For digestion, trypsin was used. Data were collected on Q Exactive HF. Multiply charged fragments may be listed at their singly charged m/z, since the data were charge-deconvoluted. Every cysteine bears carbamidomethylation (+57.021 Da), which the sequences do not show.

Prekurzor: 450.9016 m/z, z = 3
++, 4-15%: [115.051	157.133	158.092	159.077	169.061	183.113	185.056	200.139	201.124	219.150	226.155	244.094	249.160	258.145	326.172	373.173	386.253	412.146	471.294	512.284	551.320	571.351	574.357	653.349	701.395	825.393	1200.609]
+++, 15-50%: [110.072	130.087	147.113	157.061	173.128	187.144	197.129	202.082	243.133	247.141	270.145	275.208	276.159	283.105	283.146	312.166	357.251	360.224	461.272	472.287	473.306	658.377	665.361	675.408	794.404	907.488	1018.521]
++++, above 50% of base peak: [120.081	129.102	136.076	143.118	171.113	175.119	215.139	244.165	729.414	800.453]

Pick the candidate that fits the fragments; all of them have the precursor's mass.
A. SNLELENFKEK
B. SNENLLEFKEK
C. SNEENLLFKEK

The peptide is SNLELENFKEK (A).

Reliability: very strong
Peaks accounted for: {"147.113": "y1", "551.320": "y4", "665.361": "y5", "794.404": "y6", "907.488": "y7", "202.082": "b2", "129.102": "y1-H2O", "130.087": "y1-NH3", "258.145": "y2-H2O", "1018.521": "y8-H2O", "185.056": "b2-NH3", "120.081": "immonium F"}